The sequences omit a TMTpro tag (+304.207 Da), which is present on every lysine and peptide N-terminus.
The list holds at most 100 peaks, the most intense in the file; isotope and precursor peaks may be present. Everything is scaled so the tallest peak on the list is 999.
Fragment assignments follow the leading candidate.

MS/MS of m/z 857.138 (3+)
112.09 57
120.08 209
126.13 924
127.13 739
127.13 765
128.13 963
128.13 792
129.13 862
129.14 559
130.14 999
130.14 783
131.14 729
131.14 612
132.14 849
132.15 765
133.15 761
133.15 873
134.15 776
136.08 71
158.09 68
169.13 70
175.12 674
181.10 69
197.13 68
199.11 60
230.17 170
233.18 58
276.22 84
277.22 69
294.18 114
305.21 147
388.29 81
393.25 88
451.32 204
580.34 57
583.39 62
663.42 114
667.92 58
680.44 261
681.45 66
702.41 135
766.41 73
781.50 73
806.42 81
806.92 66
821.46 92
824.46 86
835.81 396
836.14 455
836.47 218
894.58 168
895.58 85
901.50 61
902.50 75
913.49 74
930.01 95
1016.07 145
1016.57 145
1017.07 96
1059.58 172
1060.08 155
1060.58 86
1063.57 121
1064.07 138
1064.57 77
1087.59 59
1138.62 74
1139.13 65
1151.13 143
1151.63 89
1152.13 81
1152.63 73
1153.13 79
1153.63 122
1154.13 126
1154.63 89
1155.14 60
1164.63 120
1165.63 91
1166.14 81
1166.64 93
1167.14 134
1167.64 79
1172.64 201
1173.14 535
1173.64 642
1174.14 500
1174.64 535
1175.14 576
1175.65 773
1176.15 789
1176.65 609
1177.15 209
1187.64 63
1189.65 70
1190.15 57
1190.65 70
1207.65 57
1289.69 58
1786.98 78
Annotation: none
Proposed sequence: none found

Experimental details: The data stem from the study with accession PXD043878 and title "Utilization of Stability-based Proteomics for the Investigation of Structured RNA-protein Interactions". The origin of the sample is Homo sapiens. The sample: strain: LNCaP; material: nuclear lysate. Proteolysis: trypsin. Setup: Orbitrap Exploris 480, HCD.